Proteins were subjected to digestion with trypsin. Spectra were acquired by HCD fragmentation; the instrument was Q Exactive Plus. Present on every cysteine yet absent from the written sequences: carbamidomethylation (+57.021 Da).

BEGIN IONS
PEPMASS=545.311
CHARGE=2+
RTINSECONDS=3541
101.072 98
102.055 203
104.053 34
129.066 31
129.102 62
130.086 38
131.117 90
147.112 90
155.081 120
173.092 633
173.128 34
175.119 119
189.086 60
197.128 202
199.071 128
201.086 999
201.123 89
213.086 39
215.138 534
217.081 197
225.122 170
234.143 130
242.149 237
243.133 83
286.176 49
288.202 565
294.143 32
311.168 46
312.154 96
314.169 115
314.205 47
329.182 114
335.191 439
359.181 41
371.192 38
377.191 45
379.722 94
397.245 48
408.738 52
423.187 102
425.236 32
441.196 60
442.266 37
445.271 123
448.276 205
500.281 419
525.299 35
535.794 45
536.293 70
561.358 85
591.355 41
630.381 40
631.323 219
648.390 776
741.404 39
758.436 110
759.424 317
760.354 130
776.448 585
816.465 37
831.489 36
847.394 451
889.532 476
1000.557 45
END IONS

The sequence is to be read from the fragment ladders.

Precursor: m/z 545.311; charge: 2+; neutral mass: 1088.607 Da.

From a start of water plus a proton (19.018), the y ions read from the C-terminal end:
y1 147.112: +128.094 = K
y2 234.143: +87.031 = S
y3 335.191: +101.048 = T
y4 448.276: +113.085 = L/I
y5 561.358: +113.082 = L/I
y6 648.390: +87.032 = S
y7 776.448: +128.058 = Q
y8 889.532: +113.084 = L/I
The last y ion falls 200.08 short of MH+, which corresponds to possibly A + E

Stepping through the b ions from the N-terminus, beginning from a proton (1.007):
b2 201.086: +200.079 = possibly A + E
b3 314.169: +113.083 = L/I

These steps get as far as <200.079>LQSLLTSK, leaving the gaps open. L = Leu or Ile.

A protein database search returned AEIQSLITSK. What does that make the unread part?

AE accounts for the 200.079 gap (calc. 200.080).
The whole peptide comes to 1088.608 Da, against 1088.607 measured.

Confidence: very high
Fragment matches: b2+ at 201.086; y6+ at 648.390; a2+ at 173.092; y7+ at 776.448; internal IT at 215.138; y8+ at 889.532; y3+ at 335.191; y7-NH3+ at 759.424; internal IQ at 242.149; y4+ at 448.276; imm E at 102.055; internal IT-H2O at 197.128; internal EI-H2O at 225.122; y2+ at 234.143; y8++ at 445.271; b3+ at 314.169; internal IQS at 329.182; y7-H2O+ at 758.436; imm Q at 101.072; y7-H2O++ at 379.722; y1+ at 147.112; internal SL at 201.123; y5+ at 561.358; internal EI at 243.133; y1-H2O+ at 129.102; internal TS at 189.086; a3+ at 286.176; internal SLI at 314.205; internal IQS-H2O at 311.168; y9-H2O+ at 1000.557; y6-H2O+ at 630.381; y1-NH3+ at 130.086; internal EIQ at 371.192; internal IQSL at 442.266; internal SL-CO at 173.128